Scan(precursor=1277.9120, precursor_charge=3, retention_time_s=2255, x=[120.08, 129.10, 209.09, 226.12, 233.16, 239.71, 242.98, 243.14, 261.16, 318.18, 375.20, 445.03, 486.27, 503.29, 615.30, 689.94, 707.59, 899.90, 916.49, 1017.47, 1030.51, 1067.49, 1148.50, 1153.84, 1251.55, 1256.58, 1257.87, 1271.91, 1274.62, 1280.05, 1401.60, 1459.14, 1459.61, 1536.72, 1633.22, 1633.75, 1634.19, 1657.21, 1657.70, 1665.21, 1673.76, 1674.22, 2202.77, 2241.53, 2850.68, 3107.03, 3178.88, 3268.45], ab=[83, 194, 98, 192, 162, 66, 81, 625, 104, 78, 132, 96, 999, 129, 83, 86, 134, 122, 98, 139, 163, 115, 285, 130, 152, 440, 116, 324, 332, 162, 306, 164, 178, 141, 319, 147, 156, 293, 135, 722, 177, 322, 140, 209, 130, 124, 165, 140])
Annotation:
* 120.08 = imm(F)
* 129.10 = y1-H2O
* 233.16 = a2
* 243.14 = b2-H2O
* 261.16 = b2
* 318.18 = y3
* 375.20 = b3
* 486.27 = y5
* 615.30 = y6
* 899.90 = y16(2+)
* 1017.47 = b18(2+)
* 1030.51 = b9
* 1148.50 = b20(2+)
* 1256.58 = parent-CH4SO(3+)
* 1271.91 = parent-H2O(3+)
* 1274.62 = y12
* 1280.05 = y23(2+)
* 1401.60 = y25(2+)
* 1459.14 = b25(2+)
* 1536.72 = y14
* 1633.22 = y30-CH4SO(2+)
* 1633.75 = y15-H2O
* 1665.21 = y30(2+)
* 1673.76 = b29(2+)
Leading candidate: LFNKPSIDDSRPM(ox)SANEDFDFDTEEKATEPANGK
Certainty: probable, 90%
Modified residues: oxidation on M13; Explained intensity: 65%; Bonds covered: 12 of 33; Protein: Putative ankyrin repeat domain-containing protein 26-like protein (ANKRD26P1, Q6NSI1); Organism: Homo sapiens; Residues whose order the peaks leave open: L1-F2, P5-D9, S10-R11, P12-D18, F19-D20, F21-D22, T23-E25, K26-T28, P30-A31, N32-K34

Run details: Sampled organism(s): Homo sapiens. Proteins were proteolysed with trypsin. Fragmentation by HCD.